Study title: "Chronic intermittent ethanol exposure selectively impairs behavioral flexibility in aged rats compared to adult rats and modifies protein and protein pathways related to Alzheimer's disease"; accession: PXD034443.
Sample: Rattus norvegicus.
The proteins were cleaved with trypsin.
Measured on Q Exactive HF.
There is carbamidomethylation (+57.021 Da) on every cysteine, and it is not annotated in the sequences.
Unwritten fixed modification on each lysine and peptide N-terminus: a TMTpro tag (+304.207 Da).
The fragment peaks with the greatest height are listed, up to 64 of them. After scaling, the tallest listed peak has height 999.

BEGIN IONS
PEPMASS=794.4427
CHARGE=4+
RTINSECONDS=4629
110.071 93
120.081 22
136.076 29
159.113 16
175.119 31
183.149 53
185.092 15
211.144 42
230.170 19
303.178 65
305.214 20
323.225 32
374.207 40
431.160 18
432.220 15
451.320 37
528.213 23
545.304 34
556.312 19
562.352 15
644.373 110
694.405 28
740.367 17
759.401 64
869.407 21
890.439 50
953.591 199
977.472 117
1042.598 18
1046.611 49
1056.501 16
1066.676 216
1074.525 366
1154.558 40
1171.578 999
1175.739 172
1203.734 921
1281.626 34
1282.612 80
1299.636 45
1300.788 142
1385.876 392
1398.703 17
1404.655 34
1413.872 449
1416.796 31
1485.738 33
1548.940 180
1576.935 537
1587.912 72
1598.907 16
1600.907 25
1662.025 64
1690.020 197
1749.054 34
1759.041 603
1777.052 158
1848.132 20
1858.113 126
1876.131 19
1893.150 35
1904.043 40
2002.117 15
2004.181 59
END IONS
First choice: KTDLHPIYISVQPPSMDVLEQR
Estimated confidence: 0.99
Alternatives: none in contention
Theoretical neutral mass: 3173.7404 Da
Precursor error: +0.4 ppm
Intensity explained: 93%
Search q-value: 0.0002
From protein: Guanylate kinase (Guk1, A6HEY0)
Residues: 133-154
Measured neutral mass: 3173.742 Da
Order taken from the database: K1-D3
Interpreted peaks: Imm-H 110.071, Imm-Y 136.076, y1 175.119, internal PI-28 183.149, internal PS 185.092, internal PI 211.144, y2 303.178, cleaved tag 305.214, internal PIY 374.207, internal PSMD 431.160, y3 432.220, internal PPSMD 528.213, y4 545.304, y5 644.373, y6 759.401, y7 890.439, b3 953.591, y8 977.472, b13-17^2 1042.598, b4 1066.676, y9 1074.525, y10-17 1154.558, y10 1171.578, a5 1175.739, b5 1203.734, y11-18 1281.626, y11-17 1282.612, y11 1299.636, b6 1300.788, a7 1385.876, y12 1398.703, b7 1413.872, y13 1485.738, a8 1548.940, b8 1576.935, a9 1662.025, b9 1690.020, a10 1749.054, b10-18 1759.041, b10 1777.052, a11 1848.132, b11-18 1858.113, b11 1876.131, b12 2004.181